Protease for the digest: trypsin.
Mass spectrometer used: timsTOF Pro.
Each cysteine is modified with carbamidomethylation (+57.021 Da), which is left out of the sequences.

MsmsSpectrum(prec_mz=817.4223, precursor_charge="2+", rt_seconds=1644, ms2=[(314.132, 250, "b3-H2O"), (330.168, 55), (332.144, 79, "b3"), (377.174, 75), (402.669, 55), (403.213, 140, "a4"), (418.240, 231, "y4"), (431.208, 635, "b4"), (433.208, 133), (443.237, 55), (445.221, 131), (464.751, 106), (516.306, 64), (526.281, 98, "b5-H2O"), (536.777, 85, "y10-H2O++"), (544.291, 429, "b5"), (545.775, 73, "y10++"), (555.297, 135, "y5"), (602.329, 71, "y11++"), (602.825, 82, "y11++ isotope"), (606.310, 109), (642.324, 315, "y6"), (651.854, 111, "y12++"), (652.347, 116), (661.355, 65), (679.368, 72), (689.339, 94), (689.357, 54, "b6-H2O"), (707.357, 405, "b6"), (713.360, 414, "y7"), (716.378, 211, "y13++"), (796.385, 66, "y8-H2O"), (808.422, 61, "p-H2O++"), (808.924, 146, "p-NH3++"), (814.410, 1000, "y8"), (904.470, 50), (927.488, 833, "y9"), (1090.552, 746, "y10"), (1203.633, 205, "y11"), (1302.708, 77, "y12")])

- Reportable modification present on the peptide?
  Modifications to report: none.

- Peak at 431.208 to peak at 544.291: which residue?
  A residue mass of 113.084, that of leucine or isoleucine (L/I), matches the observed gap of 113.083.

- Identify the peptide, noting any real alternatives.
  1) TTEVLYITASHSVGR, secure, 99%

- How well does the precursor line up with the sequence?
  The theoretical m/z is 817.4308, which gives an error of -10.5 ppm.

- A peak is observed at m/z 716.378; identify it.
  m/z 716.378 is y13++: the last 13 residues (EVLYITASHSVGR), charge 2+.